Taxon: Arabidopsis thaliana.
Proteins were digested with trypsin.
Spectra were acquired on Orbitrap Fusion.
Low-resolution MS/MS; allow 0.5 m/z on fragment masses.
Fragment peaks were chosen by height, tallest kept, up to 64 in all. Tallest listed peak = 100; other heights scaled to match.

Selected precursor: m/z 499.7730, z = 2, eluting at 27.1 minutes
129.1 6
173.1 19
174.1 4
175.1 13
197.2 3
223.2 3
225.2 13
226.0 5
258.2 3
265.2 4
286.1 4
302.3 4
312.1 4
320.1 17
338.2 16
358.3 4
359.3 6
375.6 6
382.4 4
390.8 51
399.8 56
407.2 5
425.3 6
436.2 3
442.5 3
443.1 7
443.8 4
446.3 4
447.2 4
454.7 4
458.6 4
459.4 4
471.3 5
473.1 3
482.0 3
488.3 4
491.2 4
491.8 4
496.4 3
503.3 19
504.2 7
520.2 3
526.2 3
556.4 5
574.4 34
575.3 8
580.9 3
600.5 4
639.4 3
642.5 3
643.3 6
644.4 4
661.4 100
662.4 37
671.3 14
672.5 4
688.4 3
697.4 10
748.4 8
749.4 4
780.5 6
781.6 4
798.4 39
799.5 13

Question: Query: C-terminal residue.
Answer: R, that is, arginine.

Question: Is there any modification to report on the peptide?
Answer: The answer is no.

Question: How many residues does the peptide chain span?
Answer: Residue count: 10.

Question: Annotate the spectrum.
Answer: y1 +R = 175.1, y4 +ASL = 446.3, y5 +G = 503.3, y6 +A = 574.4, y7 +S = 661.4, y8 +H = 798.4, y8^2 = 399.8, b3 +SIH = 338.2, b4 +S = 425.3, y6-H2O = 556.4, y7-H2O = 643.3, y8-H2O = 780.5, y8-H2O^2 = 390.8, b3-H2O = 320.1, b4-H2O = 407.2, a2 = 173.1, y5 M+1 = 504.2, y6 M+1 = 575.3, y7 M+1 = 662.4, y8 M+1 = 799.5

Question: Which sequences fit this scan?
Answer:
- SIHSAGASLR 0.99

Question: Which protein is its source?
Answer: VLRF1 domain-containing protein (At1g01930, A0A178WFV1), residues 269 to 278; it is shared, with other genes numbering 3.

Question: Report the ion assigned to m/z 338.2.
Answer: m/z 338.2 is identified as b3, representing the first 3 residues (SIH), charge 1+.

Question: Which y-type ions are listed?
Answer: y1, y4, y5, y6, y7 and y8.